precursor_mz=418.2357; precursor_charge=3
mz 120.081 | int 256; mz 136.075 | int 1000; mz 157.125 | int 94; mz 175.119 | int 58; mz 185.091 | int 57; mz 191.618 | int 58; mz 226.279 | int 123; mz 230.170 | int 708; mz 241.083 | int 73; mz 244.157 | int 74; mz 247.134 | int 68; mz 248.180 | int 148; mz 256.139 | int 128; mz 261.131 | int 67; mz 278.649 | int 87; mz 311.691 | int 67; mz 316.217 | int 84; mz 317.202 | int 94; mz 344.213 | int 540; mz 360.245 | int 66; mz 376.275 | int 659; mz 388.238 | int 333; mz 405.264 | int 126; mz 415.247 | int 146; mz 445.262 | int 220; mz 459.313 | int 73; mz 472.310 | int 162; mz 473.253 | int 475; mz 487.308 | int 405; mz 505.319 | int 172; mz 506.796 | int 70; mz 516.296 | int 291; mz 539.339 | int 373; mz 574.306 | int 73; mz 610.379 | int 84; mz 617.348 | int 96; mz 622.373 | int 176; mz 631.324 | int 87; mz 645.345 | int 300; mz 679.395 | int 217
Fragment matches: y1 at 376.275; y2 at 459.313; y3 at 622.373; y3++ at 311.691; y4 at 679.395; b1 at 344.213; b2 at 473.253; b3 at 574.306; b4 at 631.324; a1 at 316.217; a2 at 445.262; imm(Y) at 136.075; whole tag at 230.170
Possible peptides:
#1 (+229.16)-NETGYT(-18.01)K(+229.16) (good)
Modifications: a TMT 6/10/11-plex tag on the N-terminus, dehydration on T6 and a TMT 6/10/11-plex tag on K7 | Elemental formula: C50[13C]8H91N11[15N]2O17 | Precursor mass error: -1.0 ppm | Explained intensity: 52% | Cleavages seen: 6 of 6 | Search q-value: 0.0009 | Protein match: E3 ubiquitin-protein ligase RBBP6 (RBBP6, Q7Z6E9) | Location: 324-330 | Order not shown by the fragments: none

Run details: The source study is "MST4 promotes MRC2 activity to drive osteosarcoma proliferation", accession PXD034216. Sample species: Homo sapiens. The sample: strain: SaOS-2; material: osteosarcoma cells; tmt mix: MST4 overexpression and empty vector control, three replicates each. Protease: trypsin. Spectra from Orbitrap Fusion, fragmentation method HCD.